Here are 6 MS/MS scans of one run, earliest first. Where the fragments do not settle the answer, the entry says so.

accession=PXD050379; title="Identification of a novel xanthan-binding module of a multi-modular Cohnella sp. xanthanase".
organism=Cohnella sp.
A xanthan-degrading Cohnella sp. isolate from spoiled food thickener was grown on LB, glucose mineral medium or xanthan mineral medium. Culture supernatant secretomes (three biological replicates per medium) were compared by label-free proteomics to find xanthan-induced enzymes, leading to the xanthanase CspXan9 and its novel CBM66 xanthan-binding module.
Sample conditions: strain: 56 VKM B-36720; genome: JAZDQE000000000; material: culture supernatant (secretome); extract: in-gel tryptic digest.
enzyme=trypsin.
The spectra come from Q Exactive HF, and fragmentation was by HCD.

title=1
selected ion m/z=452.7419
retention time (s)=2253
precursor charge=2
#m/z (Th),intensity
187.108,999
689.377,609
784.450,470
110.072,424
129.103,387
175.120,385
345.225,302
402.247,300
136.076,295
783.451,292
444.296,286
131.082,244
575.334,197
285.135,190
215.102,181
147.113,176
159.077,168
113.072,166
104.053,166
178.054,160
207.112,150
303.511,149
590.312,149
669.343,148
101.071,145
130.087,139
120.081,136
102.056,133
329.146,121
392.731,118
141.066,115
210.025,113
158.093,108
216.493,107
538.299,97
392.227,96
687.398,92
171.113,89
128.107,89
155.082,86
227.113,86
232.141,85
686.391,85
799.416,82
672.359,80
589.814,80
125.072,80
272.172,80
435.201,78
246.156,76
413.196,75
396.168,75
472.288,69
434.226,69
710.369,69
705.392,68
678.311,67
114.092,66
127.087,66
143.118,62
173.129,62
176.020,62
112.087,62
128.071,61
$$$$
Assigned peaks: a2 = 187.108, y6 = 689.377, y1 = 175.120, y3 = 345.225, y4 = 444.296, y5 = 575.334, b2 = 215.102, imm(M) = 104.053, b3 = 329.146, y1-NH3 = 158.093, y2 = 246.156, imm(R-NH3) = 112.087
Sequence: DVNMVVAR picked at isotope +1 - 0.99
Protein: ATP synthase epsilon chain (atpC, A0ABT6TTS1); Neutral mass: 903.469 Da (M+1 peak); Order not shown by the fragments: D1-V2

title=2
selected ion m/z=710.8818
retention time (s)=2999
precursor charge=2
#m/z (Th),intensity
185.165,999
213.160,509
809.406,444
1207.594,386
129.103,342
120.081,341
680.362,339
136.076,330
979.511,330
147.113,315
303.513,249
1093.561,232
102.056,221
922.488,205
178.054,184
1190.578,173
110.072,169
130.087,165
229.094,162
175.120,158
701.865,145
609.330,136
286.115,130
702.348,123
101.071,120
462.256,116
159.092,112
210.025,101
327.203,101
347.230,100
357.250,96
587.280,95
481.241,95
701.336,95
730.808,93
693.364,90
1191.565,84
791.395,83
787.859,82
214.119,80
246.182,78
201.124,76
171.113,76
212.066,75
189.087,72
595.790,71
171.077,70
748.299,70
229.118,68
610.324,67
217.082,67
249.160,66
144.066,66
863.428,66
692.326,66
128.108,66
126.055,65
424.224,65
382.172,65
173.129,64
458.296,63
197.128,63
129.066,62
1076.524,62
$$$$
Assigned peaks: a2 = 185.165, b2 = 213.160, y7 = 809.406, y11 = 1207.594, y1-H2O = 129.103, imm(F) = 120.081, y6 = 680.362, y9 = 979.511, y1 = 147.113, y10 = 1093.561, imm(E) = 102.056, y8 = 922.488, y11-NH3 = 1190.578, y1-NH3 = 130.087, int(NN) = 229.094, prec-NH3²⁺ = 701.865, y5 = 609.330, int(NNG) = 286.115, y4 = 462.256, b3 = 327.203, y3 = 347.230, b5-NH3 = 481.241, y7-H2O = 791.395, int(VN) = 214.119, y2 = 246.182, int(TV) = 201.124, int(GL) = 171.113, int(DT-CO) = 189.087, y11-NH3²⁺ = 595.790, int(DT) = 217.082, b4-NH3 = 424.224, int(TV-CO) = 173.129, y10-NH3 = 1076.524
Sequence: LVNNGLEAFDTVK picked at isotope +1 - 0.99
Protein: General stress protein (KB449_21750, A0ABT6TL85); Neutral mass: 1419.749 Da (M+1 peak); Order not shown by the fragments: L1-V2

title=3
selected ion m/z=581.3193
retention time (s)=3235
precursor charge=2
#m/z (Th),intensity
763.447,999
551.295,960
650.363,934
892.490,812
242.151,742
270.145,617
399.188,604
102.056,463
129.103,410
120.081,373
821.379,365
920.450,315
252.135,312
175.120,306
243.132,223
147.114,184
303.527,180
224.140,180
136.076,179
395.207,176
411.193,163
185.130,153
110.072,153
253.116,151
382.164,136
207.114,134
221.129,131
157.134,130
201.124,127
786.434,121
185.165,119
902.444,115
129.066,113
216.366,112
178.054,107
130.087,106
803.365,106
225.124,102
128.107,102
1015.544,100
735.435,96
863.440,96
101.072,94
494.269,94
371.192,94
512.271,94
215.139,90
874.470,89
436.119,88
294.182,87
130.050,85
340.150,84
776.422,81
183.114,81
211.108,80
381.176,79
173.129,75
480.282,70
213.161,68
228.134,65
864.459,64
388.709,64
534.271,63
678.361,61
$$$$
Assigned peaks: y7 = 763.447, y5 = 551.295, y6 = 650.363, y8 = 892.490, a2 = 242.151, b2 = 270.145, b3 = 399.188, imm(E) = 102.056, b2-H2O = 252.135, y1 = 175.120, int(LE) = 243.132, imm(Y) = 136.076, y3 = 395.207, b2-NH3 = 253.116, b3-NH3 = 382.164, int(LV-CO) = 185.165, a1 = 129.066, int(LE-H2O) = 225.124, y4 = 494.269, a3 = 371.192, b4 = 512.271, int(LE-CO) = 215.139, b3-H2O = 381.176, int(LV) = 213.161, y5-NH3 = 534.271
Sequence: (+42.01)-NLELVGVGYR - 0.30
Neutral mass: 1160.624 Da

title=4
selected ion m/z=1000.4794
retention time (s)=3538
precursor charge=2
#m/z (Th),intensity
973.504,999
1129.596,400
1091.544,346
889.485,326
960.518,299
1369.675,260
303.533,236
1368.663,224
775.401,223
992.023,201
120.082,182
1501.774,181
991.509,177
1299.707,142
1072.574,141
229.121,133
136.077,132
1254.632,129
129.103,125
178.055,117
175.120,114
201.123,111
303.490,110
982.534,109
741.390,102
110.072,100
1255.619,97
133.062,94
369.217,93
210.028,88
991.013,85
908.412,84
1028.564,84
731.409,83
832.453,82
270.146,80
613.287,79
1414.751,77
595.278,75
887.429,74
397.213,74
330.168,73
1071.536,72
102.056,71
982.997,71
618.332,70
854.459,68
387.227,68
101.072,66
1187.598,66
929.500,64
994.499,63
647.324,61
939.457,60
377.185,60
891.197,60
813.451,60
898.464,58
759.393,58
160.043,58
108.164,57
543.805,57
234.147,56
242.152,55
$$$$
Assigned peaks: y8 = 889.485, y9 = 960.518, y12 13C = 1369.675, y12 = 1368.663, imm(F) = 120.082, b2 = 229.121, y11 = 1254.632, y1 = 175.120, a2 = 201.123, y6 = 731.409, y7 = 832.453, b6-H2O = 613.287, b3 = 330.168, y5 = 618.332, imm(Q) = 101.072
Sequence: DLTDSVNFM(+15.99)AGTLTDQVR picked at isotope +1 - 0.99
Protein: histidine kinase (KB449_13780, A0ABT6TGS6); Neutral mass: 1998.944 Da (M+1 peak); Order not shown by the fragments: D1-L2, D4-V6, F8-M9, T14-V17

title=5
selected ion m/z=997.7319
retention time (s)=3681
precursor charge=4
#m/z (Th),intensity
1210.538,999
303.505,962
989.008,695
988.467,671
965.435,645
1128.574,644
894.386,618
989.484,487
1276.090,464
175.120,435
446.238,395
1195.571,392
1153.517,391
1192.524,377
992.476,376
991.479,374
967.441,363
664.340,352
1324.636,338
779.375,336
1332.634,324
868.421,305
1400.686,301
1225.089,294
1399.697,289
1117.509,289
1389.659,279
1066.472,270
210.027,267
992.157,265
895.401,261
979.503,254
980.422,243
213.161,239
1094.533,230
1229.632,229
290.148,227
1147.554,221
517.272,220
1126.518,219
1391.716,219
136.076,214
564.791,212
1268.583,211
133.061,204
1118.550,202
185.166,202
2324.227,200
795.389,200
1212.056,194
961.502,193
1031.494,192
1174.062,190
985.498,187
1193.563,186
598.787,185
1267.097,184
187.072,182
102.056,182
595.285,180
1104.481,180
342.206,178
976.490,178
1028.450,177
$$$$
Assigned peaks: y12 = 1210.538, y9 = 965.435, y8 = 894.386, b23²⁺ = 1276.090, y1 = 175.120, y4 = 446.238, b10 = 1195.571, y11 = 1153.517, y12-H2O = 1192.524, y6 = 664.340, b6 = 779.375, b24²⁺ = 1332.634, b15²⁺ = 868.421, b20-H2O²⁺ = 1117.509, y10 = 1066.472, b8 = 979.503, b9 = 1094.533, y2 = 290.148, y5 = 517.272, b20²⁺ = 1126.518, b12 = 1391.716, imm(Y) = 136.076, b14-NH3²⁺ = 795.389, b8-H2O = 961.502, b18-H2O²⁺ = 1031.494, b21-H2O²⁺ = 1174.062, b23-H2O²⁺ = 1267.097, int(GE) = 187.072, a1 = 102.056
Sequence: ELHHYVSLDTPVSQEENTATLGELIGSTADDFAGVDR picked at isotope +1 - 0.95
Protein: Sigma-70 family RNA polymerase sigma factor (KB449_21710, A0ABT6TL45); Neutral mass: 3986.898 Da (M+1 peak); Order not shown by the fragments: E1-V6, S7-L8, P11-V12, S13-E15, E16-T20, L21-E23, G34-V35

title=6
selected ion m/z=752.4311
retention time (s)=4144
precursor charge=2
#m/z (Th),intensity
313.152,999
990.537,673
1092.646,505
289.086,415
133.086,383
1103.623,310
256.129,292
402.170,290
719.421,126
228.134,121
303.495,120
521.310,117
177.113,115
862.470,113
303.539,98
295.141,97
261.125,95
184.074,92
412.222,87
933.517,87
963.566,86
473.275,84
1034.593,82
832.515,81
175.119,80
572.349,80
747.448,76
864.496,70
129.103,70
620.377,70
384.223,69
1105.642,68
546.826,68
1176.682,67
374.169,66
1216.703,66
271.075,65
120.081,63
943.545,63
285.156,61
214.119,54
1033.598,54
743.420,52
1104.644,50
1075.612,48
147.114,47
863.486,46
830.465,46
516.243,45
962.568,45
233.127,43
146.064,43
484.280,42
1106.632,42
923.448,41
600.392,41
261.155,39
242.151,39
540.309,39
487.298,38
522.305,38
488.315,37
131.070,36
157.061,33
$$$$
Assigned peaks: b3 = 313.152, y9 = 1092.646, b2 = 256.129, a2 = 228.134, y4 = 521.310, b3-H2O = 295.141, b4 = 412.222, int(VPYI) = 473.275, y1-H2O = 129.103, y5 = 620.377, a4 = 384.223, y9²⁺ = 546.826, imm(F) = 120.081, a3 = 285.156, prec-H2O²⁺ = 743.420, y9-NH3 = 1075.612, y1 = 147.114, y2 = 261.155, b1 = 157.061
Sequence: (+27.99)-QVGVPYIVVFLNK - 0.90
Precursor mass error: -1.4 ppm; Protein: Elongation factor Tu (tuf, A0ABT6T976); Neutral mass: 1502.848 Da; Order not shown by the fragments: P5-V8, F10-L11